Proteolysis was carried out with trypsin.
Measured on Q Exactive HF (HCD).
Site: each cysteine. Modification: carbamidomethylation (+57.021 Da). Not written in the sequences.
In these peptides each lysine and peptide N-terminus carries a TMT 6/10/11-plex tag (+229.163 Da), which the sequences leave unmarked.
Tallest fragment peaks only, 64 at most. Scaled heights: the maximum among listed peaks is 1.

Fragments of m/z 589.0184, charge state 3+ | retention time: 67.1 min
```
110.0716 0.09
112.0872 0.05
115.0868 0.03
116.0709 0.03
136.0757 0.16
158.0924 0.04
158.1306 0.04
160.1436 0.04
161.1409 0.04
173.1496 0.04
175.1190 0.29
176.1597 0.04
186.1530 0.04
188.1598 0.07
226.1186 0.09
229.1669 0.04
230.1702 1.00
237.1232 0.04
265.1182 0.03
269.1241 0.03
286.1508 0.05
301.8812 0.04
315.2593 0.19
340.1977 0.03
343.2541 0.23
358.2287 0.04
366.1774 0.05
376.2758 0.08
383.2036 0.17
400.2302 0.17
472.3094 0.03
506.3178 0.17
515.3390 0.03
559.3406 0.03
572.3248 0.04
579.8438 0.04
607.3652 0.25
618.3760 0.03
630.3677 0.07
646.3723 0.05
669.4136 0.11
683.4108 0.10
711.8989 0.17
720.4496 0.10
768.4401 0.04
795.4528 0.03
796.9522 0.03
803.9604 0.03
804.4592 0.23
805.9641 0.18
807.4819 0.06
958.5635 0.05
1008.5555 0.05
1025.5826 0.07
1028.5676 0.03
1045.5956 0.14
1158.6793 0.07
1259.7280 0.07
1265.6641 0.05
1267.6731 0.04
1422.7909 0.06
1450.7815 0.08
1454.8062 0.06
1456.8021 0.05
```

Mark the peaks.
y1 +R 175.1190
y3 +PQ 400.2302
y6 +SNK 958.5635
y7 +S 1045.5956
y8 +L 1158.6793
y8²⁺ 579.8438
y9 +T 1259.7280
y9²⁺ 630.3677
y10 +Y 1422.7909
y10²⁺ 711.8989
b1 +I 343.2541
b2 +Y 506.3178
b3 +T 607.3652
b4 +L 720.4496
b5 +S 807.4819
b7 +SN 1008.5555
b8²⁺ +K 683.4108
y1-NH3 158.0924
y2-NH3 286.1508
y3-NH3 383.2036
y7-NH3 1028.5676
a1 315.2593
internal PQ 226.1186
internal YT-CO 237.1232
internal YT 265.1182
internal NK 472.3094
internal SNK 559.3406
internal SSNK 646.3723
imm(R-NH3) 112.0872
imm(Y) 136.0757
intact tag 230.1702

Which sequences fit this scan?
IYTLSSNKPQR - confident